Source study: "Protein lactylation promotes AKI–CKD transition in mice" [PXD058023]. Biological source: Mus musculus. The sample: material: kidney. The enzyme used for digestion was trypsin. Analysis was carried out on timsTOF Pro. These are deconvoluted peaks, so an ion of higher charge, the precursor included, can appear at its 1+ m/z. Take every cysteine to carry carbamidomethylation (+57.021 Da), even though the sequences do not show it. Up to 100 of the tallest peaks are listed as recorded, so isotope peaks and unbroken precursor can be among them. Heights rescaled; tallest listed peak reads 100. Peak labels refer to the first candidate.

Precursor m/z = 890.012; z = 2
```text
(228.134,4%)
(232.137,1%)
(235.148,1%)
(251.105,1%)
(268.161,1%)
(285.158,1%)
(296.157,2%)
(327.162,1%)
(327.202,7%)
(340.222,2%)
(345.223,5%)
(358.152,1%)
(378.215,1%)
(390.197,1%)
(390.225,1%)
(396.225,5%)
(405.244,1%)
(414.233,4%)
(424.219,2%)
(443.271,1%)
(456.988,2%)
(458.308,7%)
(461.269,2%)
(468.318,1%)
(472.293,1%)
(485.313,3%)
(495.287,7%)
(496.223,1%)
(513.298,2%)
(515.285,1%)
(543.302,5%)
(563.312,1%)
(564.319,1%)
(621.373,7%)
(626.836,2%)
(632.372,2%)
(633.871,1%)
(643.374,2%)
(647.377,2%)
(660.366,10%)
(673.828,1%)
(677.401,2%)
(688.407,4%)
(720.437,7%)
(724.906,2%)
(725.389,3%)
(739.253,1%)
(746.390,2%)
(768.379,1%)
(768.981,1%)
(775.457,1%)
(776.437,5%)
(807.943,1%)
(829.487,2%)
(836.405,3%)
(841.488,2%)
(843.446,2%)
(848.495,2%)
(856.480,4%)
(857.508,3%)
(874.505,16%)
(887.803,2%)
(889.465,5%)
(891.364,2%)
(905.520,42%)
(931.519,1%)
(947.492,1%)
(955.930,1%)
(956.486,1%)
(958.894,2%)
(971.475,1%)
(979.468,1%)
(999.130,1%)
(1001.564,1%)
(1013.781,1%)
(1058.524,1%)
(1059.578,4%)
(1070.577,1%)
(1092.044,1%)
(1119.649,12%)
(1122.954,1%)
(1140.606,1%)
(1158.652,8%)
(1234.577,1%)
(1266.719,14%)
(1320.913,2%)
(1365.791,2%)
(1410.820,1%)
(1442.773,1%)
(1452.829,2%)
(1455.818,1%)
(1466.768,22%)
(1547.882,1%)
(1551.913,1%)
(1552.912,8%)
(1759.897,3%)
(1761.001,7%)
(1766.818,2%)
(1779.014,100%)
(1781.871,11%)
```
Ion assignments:
mz,ion
232.137,y(2)+
345.223,y(3)+
458.308,y(4)+
621.373,y(5)+
720.437,y(6)+
848.495,y(7)+
905.520,y(8)+
1119.649,y(9)+
1266.719,y(10)+
633.871,y(10)++
1365.791,y(11)+
1452.829,y(12)+
1551.913,y(13)+
776.437,y(13)++
228.134,b(2)+
327.202,b(3)+
414.233,b(4)+
513.298,b(5)+
660.366,b(6)+
874.505,b(7)+
931.519,b(8)+
1059.578,b(9)+
1158.652,b(10)+
1547.882,b(13)+
396.225,b(4)-H2O+
495.287,b(5)-H2O+
856.480,b(7)-H2O+
632.372,a(6)+
1779.014,precursor+
285.158,internal GQV
Top hit: VQVSVFK[hydroxyisobutyryl]GQVYILGR (0.90)
Modifications: hydroxyisobutyrylation on K7 | Molecular formula: C83H135N21O22 | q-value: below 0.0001 | Organism: Mus musculus